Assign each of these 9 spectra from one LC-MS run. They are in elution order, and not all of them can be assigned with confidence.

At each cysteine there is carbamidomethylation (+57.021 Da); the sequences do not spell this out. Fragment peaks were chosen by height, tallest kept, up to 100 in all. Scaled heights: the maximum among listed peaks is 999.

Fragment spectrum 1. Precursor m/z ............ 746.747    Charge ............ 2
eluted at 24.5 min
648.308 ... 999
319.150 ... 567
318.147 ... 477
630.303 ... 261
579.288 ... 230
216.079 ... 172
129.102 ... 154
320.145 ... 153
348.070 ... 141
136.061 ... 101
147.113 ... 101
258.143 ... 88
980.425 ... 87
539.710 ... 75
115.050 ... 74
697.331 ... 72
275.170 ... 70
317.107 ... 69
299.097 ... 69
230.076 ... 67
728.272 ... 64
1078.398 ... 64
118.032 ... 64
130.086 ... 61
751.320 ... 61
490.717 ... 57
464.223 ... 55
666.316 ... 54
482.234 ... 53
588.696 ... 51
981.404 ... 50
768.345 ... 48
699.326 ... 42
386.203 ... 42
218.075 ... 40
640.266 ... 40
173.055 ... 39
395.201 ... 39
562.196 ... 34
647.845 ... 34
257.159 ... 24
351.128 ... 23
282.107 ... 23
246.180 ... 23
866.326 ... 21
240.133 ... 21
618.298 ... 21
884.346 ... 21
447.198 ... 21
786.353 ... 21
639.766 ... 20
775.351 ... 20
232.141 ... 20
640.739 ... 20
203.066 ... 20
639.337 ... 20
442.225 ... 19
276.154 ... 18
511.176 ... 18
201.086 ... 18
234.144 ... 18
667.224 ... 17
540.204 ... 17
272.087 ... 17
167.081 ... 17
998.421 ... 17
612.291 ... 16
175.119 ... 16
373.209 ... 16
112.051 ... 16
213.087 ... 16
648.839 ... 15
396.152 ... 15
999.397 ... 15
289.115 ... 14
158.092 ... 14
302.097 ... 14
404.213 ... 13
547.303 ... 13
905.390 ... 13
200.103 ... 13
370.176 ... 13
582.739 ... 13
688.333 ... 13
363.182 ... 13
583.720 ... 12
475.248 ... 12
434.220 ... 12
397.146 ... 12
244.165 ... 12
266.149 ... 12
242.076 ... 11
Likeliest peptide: GGDSPDS(+79.97)S(+79.97)PEEQK
Posterior probability: 90%
Alternatives: GGDS(+79.97)PDSS(+79.97)PEEQK (prob. 10%)
Elemental formula: C52H83N15O32P2 | Calculated monoisotopic mass: 1491.4804 Da | Explained intensity: 24% | Backbone bonds with an ion: 7 of 12 | Precursor neutral mass: 1491.479 Da
Ions assigned, taking the likeliest candidate: 630.303 [y5], 129.102 [y1-18], 147.113 [y1], 258.143 [y2-17], 539.710 [y9-98^2+], 115.050 [b2], 275.170 [y2], 317.107 [b4], 299.097 [b4-18], 230.076 [b3], 1078.398 [y9-98], 130.086 [y1-17], 588.696 [y9^2+], 699.326 [y6-98], 386.203 [y3-18], 257.159 [y2-18], 866.326 [y7-98], 640.739 [y11-98^2+], 511.176 [b6-18], 612.291 [y5-18], 396.152 [b5-18], 289.115 [a4], 404.213 [y3]

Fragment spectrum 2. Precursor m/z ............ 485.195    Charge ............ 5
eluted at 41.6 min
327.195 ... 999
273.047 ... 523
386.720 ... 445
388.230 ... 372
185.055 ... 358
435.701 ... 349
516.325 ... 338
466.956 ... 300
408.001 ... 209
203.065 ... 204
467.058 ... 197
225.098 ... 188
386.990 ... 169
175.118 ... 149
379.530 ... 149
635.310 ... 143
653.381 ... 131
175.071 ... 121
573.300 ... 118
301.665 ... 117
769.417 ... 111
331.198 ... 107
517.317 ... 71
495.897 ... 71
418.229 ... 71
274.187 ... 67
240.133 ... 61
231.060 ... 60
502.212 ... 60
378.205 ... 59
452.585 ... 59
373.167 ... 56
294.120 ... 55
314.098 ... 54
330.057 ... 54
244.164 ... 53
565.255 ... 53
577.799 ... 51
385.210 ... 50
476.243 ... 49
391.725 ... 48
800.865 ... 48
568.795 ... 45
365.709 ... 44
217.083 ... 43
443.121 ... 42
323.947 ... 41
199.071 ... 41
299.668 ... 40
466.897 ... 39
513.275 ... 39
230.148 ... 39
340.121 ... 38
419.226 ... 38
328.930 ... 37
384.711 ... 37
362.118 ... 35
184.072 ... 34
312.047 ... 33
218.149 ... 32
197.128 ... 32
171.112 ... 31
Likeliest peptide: DDSHS(+79.97)AEDSEDEKEDHKNVR
Posterior probability: 55%
Alternatives: DDS(+79.97)HSAEDSEDEKEDHKNVR (prob. 40%)
Precursor neutral mass: 2420.939 Da
Ions assigned, taking the likeliest candidate: 327.195 [y5^2+], 388.230 [y3], 516.325 [y4], 203.065 [a2], 175.118 [y1], 635.310 [y10^2+], 653.381 [y5], 495.897 [y12^3+], 274.187 [y2], 231.060 [b2], 502.212 [int EDEK], 577.799 [y9^2+], 800.865 [y13^2+], 568.795 [y9-18^2+], 466.897 [y11^3+], 513.275 [y8^2+], 384.711 [y6^2+]

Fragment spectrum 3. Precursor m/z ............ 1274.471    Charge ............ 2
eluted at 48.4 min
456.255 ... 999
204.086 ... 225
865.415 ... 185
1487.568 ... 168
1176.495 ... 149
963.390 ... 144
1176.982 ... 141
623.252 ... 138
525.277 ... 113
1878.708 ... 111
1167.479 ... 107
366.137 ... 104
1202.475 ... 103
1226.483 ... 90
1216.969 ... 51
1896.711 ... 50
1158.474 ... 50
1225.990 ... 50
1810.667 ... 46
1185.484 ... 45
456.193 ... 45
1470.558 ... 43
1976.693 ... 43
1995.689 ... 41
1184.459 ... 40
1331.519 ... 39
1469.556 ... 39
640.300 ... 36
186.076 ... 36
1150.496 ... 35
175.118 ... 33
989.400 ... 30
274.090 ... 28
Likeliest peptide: EEVDEDRDVDESS(+79.97)PQDS(+79.97)PPSR
Posterior probability: 85%
Elemental formula: C94H148N28O51P2 | Calculated monoisotopic mass: 2546.9323 Da | Explained intensity: 58% | Backbone bonds with an ion: 7 of 20 | Precursor neutral mass: 2546.927 Da
Ions assigned: 456.255 [y4], 865.415 [y8-98], 1487.568 [b13-98], 963.390 [y8], 623.252 [y5], 525.277 [y5-98], 1202.475 [b10], 1810.667 [b15], 1184.459 [b10-18], 1331.519 [b11], 640.300 [y6-98], 175.118 [y1], 989.400 [y17-98^2+]

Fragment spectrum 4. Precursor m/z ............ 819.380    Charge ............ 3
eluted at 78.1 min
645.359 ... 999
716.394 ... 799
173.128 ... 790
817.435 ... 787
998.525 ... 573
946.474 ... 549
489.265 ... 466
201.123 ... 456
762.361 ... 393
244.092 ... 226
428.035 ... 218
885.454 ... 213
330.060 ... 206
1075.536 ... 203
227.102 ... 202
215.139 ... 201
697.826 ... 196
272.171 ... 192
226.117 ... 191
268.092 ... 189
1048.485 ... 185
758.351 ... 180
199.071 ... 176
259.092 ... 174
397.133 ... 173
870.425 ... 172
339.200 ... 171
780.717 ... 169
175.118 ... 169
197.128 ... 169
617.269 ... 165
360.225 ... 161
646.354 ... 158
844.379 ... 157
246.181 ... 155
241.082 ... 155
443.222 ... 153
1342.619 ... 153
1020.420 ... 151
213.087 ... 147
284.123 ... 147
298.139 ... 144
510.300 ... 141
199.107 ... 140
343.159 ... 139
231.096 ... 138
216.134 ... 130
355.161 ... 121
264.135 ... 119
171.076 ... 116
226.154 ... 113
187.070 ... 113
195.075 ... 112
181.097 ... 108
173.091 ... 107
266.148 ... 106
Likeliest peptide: KSERPEASLSS(+79.97)EEETAGVENVK
Posterior probability: 60%
Alternatives: KSERPEASLS(+79.97)SEEETAGVENVK (prob. 35%)
Precursor neutral mass: 2455.118 Da
Ions assigned, taking the likeliest candidate: 645.359 [y6], 716.394 [y7], 173.128 [int SL-28], 817.435 [y8], 998.525 [b9], 946.474 [y9], 489.265 [y4], 201.123 [int SL], 244.092 [int EN], 885.454 [b8], 1075.536 [y10], 227.102 [int PE], 259.092 [int EE], 360.225 [y3], 246.181 [y2], 241.082 [int EE-18], 443.222 [b8^2+], 213.087 [int ET-18], 298.139 [int PEA], 199.107 [b2-17], 343.159 [int VEN], 231.096 [int ET], 216.134 [b2], 173.091 [b3^2+]

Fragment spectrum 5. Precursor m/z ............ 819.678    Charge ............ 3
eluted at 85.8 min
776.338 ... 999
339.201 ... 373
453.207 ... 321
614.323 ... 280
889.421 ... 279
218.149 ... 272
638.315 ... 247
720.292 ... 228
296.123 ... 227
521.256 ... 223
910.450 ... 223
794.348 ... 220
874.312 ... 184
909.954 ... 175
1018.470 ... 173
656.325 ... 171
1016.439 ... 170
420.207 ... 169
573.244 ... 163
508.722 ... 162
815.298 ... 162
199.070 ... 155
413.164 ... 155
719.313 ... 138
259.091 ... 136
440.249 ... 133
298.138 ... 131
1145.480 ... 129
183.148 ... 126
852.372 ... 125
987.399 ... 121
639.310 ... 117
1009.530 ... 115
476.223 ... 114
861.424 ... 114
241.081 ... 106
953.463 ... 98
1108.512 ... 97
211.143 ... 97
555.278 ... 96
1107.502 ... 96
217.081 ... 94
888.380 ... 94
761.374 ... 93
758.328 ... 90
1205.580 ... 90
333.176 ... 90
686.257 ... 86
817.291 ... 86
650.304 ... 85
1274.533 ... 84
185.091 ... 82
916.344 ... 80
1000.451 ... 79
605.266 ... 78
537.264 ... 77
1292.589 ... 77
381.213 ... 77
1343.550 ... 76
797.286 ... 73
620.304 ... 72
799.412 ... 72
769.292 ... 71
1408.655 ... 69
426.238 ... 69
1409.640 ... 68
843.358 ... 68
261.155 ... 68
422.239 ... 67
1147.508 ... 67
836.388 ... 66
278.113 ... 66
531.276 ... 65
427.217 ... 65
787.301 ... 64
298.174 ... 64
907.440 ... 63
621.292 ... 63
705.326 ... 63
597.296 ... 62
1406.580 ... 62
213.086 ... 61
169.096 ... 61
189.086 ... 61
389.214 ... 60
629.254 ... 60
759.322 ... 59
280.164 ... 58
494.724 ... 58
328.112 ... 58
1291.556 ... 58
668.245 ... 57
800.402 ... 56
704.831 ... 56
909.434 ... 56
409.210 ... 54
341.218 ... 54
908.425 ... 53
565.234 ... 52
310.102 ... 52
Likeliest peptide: ESPLQTPAEDGSEELGS(+79.97)ETSDAK
Posterior probability: 99%
Elemental formula: C96H154N25O48P | Calculated monoisotopic mass: 2456.0116 Da | Explained intensity: 53% | Backbone bonds with an ion: 13 of 22 | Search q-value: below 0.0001 | Precursor neutral mass: 2456.012 Da
Ions assigned: 776.338 [y8-98], 339.201 [int PLQ], 889.421 [y9-98], 218.149 [y2], 638.315 [b6-18], 296.123 [b3-18], 521.256 [y5], 874.312 [y8], 1018.470 [y10-98], 656.325 [b6], 420.207 [y4], 199.070 [b2-18], 413.164 [int PAED], 719.313 [y7-98], 259.091 [int EE], 440.249 [int PLQT], 298.138 [int PAE], 183.148 [int PL-28], 852.372 [y17-98^2+], 987.399 [y9], 241.081 [int EE-18], 953.463 [b9], 1108.512 [b11-18 13C], 211.143 [int PL], 555.278 [b5], 1107.502 [b11-18], 217.081 [b2], 333.176 [y3], 686.257 [y13-18^2+], 817.291 [y7], 650.304 [y6], 185.091 [int SP], 537.264 [b5-18], 1147.508 [y11-98], 427.217 [b4], 298.174 [int SPL], 1406.580 [y14-98], 169.096 [int PA], 189.086 [a2], 280.164 [int SPL-18], 1291.556 [y13-98], 409.210 [b4-18]

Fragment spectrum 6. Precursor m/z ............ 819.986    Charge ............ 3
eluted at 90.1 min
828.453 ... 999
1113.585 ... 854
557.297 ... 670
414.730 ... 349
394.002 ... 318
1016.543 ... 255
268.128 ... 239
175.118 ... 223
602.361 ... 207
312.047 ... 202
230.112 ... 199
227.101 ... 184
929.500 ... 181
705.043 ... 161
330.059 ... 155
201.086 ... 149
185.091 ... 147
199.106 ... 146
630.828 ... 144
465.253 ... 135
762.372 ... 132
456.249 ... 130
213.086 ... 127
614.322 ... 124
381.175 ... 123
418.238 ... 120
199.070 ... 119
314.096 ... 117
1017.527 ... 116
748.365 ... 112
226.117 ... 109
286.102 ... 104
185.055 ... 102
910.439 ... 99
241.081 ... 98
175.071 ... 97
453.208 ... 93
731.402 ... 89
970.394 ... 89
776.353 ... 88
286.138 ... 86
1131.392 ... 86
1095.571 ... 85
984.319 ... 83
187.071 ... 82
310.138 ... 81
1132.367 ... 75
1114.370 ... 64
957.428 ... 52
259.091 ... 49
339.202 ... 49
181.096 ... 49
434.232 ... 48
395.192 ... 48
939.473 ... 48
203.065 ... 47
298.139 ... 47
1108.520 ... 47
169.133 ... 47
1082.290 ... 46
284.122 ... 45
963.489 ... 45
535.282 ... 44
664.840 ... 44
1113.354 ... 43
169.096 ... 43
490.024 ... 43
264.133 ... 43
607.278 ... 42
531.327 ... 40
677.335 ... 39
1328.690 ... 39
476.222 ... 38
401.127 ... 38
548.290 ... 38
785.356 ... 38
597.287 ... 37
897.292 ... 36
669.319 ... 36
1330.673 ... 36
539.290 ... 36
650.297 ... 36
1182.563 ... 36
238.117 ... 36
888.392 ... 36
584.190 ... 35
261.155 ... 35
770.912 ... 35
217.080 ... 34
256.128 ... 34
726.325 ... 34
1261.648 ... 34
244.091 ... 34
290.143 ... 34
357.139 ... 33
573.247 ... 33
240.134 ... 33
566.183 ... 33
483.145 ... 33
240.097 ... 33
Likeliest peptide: DSES(+79.97)S(+79.97)NDDTSFPSTPEAIKDR
Posterior probability: 40%
Alternatives: DSES(+79.97)SNDDT(+79.97)SFPSTPEAIKDR (prob. 10%); DSES(+79.97)SNDDTS(+79.97)FPSTPEAIKDR (prob. 10%); DSESS(+79.97)NDDT(+79.97)SFPSTPEAIKDR (prob. 10%)
Precursor neutral mass: 2456.936 Da
Ions assigned, taking the likeliest candidate: 828.453 [y7], 1113.585 [y10], 557.297 [y10^2+], 414.730 [y7^2+], 268.128 [int PST-18], 175.118 [y1], 602.361 [y5], 227.101 [int PE], 929.500 [y8], 201.086 [int EA], 185.091 [int PS], 199.106 [int TP], 630.828 [y11^2+], 465.253 [y8^2+], 456.249 [y8-18^2+], 418.238 [y3], 199.070 [int SE-18], 314.096 [b3-18], 185.055 [b2-18], 175.071 [a2], 731.402 [y6], 286.138 [int PST], 1095.571 [y10-18], 181.096 [int TP-18], 203.065 [b2], 298.139 [int PEA], 531.327 [y4], 401.127 [b4-98], 548.290 [y10-18^2+], 217.080 [int SE], 290.143 [y2]

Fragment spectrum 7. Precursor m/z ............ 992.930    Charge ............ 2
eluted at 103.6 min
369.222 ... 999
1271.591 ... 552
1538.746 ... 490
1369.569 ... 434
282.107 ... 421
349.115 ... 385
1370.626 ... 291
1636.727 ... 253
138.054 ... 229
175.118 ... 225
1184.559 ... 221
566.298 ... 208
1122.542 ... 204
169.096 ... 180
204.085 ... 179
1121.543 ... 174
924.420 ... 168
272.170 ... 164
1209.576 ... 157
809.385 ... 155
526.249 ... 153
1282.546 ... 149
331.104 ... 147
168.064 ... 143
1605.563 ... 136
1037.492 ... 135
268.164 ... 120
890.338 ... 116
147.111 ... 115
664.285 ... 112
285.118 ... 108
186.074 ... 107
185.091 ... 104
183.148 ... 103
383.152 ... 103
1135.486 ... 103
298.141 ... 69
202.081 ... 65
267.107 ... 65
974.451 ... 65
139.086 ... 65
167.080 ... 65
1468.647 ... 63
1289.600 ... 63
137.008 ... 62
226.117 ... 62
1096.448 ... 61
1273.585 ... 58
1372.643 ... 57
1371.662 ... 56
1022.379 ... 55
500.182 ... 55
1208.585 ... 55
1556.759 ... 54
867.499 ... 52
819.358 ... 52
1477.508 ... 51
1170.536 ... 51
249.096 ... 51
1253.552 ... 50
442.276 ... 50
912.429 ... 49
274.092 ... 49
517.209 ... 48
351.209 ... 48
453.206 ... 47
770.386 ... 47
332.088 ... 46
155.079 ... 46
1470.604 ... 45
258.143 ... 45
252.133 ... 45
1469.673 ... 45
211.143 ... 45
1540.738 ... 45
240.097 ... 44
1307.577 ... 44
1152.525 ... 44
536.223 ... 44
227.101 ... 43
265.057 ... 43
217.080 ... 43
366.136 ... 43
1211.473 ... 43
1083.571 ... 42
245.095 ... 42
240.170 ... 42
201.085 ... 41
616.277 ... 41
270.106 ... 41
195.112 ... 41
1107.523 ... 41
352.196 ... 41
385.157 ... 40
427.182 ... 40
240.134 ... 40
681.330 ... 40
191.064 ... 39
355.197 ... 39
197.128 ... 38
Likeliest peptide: NSM(+15.99)PAVSFLDQDQS(+79.97)PPR
Posterior probability: 99%
Elemental formula: C80H126N23O32PS | Calculated monoisotopic mass: 1983.8398 Da | Explained intensity: 56% | Backbone bonds with an ion: 12 of 16 | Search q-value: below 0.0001 | Precursor neutral mass: 1983.845 Da
Ions assigned: 369.222 [y3], 1271.591 [y11-98], 1538.746 [y14-98], 1369.569 [y11], 349.115 [b3], 1636.727 [y14], 175.118 [y1], 1184.559 [y10-98], 566.298 [y5-98], 169.096 [int PA], 924.420 [y8-98], 272.170 [y2], 809.385 [y7-98], 1282.546 [y10], 331.104 [b3-18], 1037.492 [y9-98], 268.164 [int PAV], 890.338 [y7-17], 664.285 [y5], 285.118 [b3-64], 1135.486 [y9], 202.081 [b2], 1468.647 [y12], 1022.379 [y8], 500.182 [b5-17], 517.209 [b5], 453.206 [b5-64], 332.088 [b3-17], 258.143 [int AVS], 536.223 [y4], 265.057 [int S(+79.97)P], 245.095 [int M(+15.99)P], 616.277 [b6], 195.112 [int PP], 352.196 [y3-17], 240.134 [int AVS-18], 681.330 [y6-98], 355.197 [int PAVS]

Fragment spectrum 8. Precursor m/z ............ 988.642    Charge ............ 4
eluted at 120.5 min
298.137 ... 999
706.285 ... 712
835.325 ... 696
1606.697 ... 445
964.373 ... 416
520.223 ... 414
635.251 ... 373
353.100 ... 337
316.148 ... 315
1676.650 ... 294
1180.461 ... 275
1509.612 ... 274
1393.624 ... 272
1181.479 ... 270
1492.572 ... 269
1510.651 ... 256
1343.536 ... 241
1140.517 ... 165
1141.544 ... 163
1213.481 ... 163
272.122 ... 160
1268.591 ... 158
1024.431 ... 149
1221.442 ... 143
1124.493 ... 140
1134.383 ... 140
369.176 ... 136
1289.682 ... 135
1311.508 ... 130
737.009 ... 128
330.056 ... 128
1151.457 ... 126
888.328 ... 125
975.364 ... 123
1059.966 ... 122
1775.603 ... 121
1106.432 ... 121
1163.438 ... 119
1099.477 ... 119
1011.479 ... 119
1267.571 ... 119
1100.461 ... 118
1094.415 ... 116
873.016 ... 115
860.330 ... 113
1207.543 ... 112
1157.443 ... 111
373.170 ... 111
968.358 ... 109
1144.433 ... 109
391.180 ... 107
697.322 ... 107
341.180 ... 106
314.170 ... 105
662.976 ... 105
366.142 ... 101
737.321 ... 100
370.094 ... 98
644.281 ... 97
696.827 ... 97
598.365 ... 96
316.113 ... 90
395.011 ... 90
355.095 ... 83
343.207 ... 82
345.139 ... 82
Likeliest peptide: ESVASGDDRAEEDMDEAIEKGEAEQS(+79.97)EEEADEEDK
Posterior probability: 75%
Alternatives: ESVAS(+79.97)GDDRAEEDMDEAIEKGEAEQSEEEADEEDK (prob. 10%); ES(+79.97)VASGDDRAEEDMDEAIEKGEAEQSEEEADEEDK (prob. 5%)
Precursor neutral mass: 3950.539 Da
Ions assigned, taking the likeliest candidate: 298.137 [b3-18], 706.285 [y6], 835.325 [y7], 964.373 [y8], 520.223 [y4], 635.251 [y5], 316.148 [b3], 1676.650 [y15-98], 1181.479 [y21-98^2+], 1492.572 [b14], 1343.536 [b13-18], 369.176 [b4-18], 1106.432 [b30^3+], 373.170 [y3-18], 391.180 [y3], 314.170 [int EAI], 316.113 [int DEA], 345.139 [y6-17^2+]

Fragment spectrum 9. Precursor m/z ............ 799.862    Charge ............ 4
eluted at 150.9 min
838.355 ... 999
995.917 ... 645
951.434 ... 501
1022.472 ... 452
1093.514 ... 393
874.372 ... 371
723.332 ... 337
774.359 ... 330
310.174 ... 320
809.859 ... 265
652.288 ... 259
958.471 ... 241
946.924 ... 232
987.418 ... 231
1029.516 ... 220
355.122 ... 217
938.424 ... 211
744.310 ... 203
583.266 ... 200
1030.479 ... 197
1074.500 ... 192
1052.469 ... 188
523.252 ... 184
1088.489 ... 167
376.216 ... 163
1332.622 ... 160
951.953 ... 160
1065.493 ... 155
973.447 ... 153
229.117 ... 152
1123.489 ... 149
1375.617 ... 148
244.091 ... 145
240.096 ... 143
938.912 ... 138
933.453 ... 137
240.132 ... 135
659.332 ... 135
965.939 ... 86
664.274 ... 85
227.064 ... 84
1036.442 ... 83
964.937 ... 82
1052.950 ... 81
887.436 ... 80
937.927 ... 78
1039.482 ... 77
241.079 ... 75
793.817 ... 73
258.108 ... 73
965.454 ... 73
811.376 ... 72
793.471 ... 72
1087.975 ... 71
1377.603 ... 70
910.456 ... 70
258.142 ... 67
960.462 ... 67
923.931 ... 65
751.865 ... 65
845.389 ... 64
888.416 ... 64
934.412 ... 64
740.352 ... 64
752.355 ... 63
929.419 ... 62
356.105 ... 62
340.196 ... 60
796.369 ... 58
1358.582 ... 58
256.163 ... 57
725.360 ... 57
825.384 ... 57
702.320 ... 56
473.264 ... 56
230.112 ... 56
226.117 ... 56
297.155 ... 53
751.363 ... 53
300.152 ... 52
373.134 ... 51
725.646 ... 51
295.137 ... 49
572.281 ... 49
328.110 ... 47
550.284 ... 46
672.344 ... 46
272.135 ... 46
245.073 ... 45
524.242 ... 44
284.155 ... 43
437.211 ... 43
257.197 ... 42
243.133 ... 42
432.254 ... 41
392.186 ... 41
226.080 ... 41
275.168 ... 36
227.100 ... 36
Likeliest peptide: KKSEPSS(+79.97)PDHGSSTIEQDLAALDAEM(+15.99)TQK
Posterior probability: 60%
Alternatives: KKSEPS(+79.97)SPDHGSSTIEQDLAALDAEM(+15.99)TQK (prob. 20%); KKS(+79.97)EPSSPDHGSSTIEQDLAALDAEM(+15.99)TQK (prob. 5%)
Precursor neutral mass: 3195.419 Da
Ions assigned, taking the likeliest candidate: 838.355 [y7], 995.917 [b18^2+], 951.434 [y8], 1022.472 [y9], 1093.514 [y10], 874.372 [b16^2+], 723.332 [y6], 774.359 [y7-64], 809.859 [b15^2+], 652.288 [y5], 958.471 [y9-64], 946.924 [b18-98^2+], 987.418 [b18-17^2+], 1029.516 [y10-64], 355.122 [int EQD-18], 938.424 [b17^2+], 744.310 [b14-18^2+], 583.266 [b16^3+], 1074.500 [b21-98^2+], 1052.469 [b19^2+], 523.252 [y4], 376.216 [y3], 229.117 [int DL], 1123.489 [b21^2+], 244.091 [int QD], 240.096 [int EQ-18], 933.453 [y8-18], 659.332 [y6-64], 664.274 [b18^3+], 1036.442 [b9], 887.436 [y8-64], 258.108 [int EQ], 1087.975 [b20^2+], 258.142 [y2-17], 888.416 [y16-17^2+], 934.412 [y8-17], 929.419 [b17-18^2+], 256.163 [int LAA], 725.360 [y13^2+], 825.384 [b23^3+], 473.264 [b4], 230.112 [int TQ], 300.152 [int DLA], 373.134 [int EQD], 725.646 [b20^3+], 257.197 [b2], 243.133 [int IE], 275.168 [y2], 227.100 [int EP]

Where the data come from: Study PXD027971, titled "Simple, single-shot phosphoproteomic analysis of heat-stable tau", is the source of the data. The study's record names Macaca mulatta and Rattus norvegicus. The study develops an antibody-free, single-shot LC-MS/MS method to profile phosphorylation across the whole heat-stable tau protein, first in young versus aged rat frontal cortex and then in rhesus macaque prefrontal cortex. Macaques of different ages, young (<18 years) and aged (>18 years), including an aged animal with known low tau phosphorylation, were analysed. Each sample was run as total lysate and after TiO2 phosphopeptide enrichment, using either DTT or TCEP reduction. Sample conditions: material: dorsolateral prefrontal cortex; time: 19.5 years of age; age group: aged, low tau phosphorylation; extract: heat-stable fraction, TiO2 phosphopeptide enrichment. Enzymatic digestion was performed using trypsin. The data come from Q Exactive.